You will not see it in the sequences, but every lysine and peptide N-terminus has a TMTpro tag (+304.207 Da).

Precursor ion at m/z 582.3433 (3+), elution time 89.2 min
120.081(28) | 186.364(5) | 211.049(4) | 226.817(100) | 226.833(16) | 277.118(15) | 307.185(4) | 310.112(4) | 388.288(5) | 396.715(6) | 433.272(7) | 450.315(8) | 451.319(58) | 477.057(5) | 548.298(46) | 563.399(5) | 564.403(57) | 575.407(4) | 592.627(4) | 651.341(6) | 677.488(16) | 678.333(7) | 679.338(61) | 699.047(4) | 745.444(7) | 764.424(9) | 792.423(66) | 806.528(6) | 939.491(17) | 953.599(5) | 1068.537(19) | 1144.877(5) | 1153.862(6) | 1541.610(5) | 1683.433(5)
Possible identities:
* QDMIFEILK 99%
PTMs: only the fixed ones
Molecular formula: C68[13C]14H135N13[15N]4O21S
Calculated mass: 1744.0090 Da
Share of listed intensity explained: 66%
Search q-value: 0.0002
Source protein: Transcription termination factor Rho (rho, Q6MRL2)
Position in protein: 196-204
Organism: Bdellovibrio bacteriovorus
Measured neutral mass: 1744.008 Da
Order taken from the database: none
Assigned peaks: {"imm. F": 120.081, "int(FE)": 277.118, "b1": 433.272, "y1": 451.319, "b2": 548.298, "y2": 564.403, "a3": 651.341, "y3": 677.488, "b3": 679.338, "a4": 764.424, "b4": 792.423, "y4": 806.528, "b5": 939.491, "y5": 953.599, "b6": 1068.537}

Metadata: The origin of the sample is Bdellovibrio bacteriovorus HD100. Conditions of this sample: strain: HD100 and K-12 MG1655; material: cell pellet; genotype: wild type; medium: Ca/HEPES buffer. The proteins were cleaved with trypsin. Data acquired on Orbitrap Fusion Lumos.